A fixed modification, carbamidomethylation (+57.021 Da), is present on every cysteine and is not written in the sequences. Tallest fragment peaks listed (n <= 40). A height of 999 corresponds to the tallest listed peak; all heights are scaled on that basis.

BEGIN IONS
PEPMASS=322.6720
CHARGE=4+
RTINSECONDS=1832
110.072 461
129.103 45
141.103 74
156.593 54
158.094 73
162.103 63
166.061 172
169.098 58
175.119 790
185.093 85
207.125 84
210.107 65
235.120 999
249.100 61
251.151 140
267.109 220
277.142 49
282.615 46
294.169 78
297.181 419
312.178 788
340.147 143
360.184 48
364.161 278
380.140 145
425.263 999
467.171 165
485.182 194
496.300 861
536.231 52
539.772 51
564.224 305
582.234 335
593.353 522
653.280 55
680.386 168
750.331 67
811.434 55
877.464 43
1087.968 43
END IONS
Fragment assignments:
110.072 → imm. H
141.103 → internal PA-CO
156.593 → y2++
158.094 → y1-NH3
169.098 → internal PA
175.119 → y1
185.093 → internal SP
207.125 → internal PH-CO
235.120 → internal PH
249.100 → internal HE-H2O
251.151 → internal LH
267.109 → internal HE
294.169 → y2-H2O
297.181 → y5++
312.178 → y2
364.161 → internal PHE
425.263 → y3
485.182 → internal HEMS
496.300 → y4
582.234 → internal PHEMS
593.353 → y5
680.386 → y6
811.434 → y7
Sequences that fit:
1) LPHEMSPALHR [99%]
Monoisotopic mass: 1286.6554 Da; Mass error: +2.7 ppm; Intensity explained: 83%; Backbone bonds with an ion: 7 of 10; From protein: GTP-binding protein Rhes (RASD2, Q96D21); Residues whose order the peaks leave open: L1-E4

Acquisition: organism=Homo sapiens. Enzyme: trypsin. The method of fragmentation was HCD.